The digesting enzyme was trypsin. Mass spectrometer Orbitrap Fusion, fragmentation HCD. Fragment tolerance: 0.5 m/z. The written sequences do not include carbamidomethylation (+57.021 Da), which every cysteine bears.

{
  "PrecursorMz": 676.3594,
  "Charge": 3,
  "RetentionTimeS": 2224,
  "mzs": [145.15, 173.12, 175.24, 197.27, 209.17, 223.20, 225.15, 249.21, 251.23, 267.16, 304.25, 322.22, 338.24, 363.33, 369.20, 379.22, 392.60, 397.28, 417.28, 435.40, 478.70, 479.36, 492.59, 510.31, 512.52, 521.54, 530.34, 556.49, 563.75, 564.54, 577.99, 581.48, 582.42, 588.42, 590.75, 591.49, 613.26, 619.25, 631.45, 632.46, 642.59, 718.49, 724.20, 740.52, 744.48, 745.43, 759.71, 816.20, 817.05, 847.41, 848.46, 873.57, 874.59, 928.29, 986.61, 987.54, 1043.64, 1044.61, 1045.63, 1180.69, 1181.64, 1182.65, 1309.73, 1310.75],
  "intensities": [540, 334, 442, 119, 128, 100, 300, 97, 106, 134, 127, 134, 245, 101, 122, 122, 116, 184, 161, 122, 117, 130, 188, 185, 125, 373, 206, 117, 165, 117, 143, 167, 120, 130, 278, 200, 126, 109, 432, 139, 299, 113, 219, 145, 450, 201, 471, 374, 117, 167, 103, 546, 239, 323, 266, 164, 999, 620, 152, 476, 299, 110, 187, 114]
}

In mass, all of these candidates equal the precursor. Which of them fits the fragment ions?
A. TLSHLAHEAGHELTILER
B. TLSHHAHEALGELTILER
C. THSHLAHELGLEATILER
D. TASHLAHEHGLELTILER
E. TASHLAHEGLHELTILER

The answer is TASHLAHEHGLELTILER, option D.

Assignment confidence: 99%
Annotated peaks:
a2 145.15
b2 173.12
y1 175.24
y3++ 209.17
y2 304.25
a4 369.20
b4-H2O 379.22
b4 397.28
y3 417.28
b5 510.31
b10++ 521.54
y4 530.34
b11++ 577.99
b6 581.48
y16+++ 619.25
y5 631.45
y5 iso1 632.46
b12++ 642.59
b7 718.49
y12++ 724.20
b14-H2O++ 740.52
y6 744.48
y6 iso1 745.43
y13++ 759.71
y14++ 816.20
b8 847.41
b8 iso1 848.46
y7 873.57
y7 iso1 874.59
y16++ 928.29
y8 986.61
y8 iso1 987.54
y9 1043.64
y9 iso1 1044.61
y10 1180.69
y10 iso1 1181.64
y11 1309.73
y11 iso1 1310.75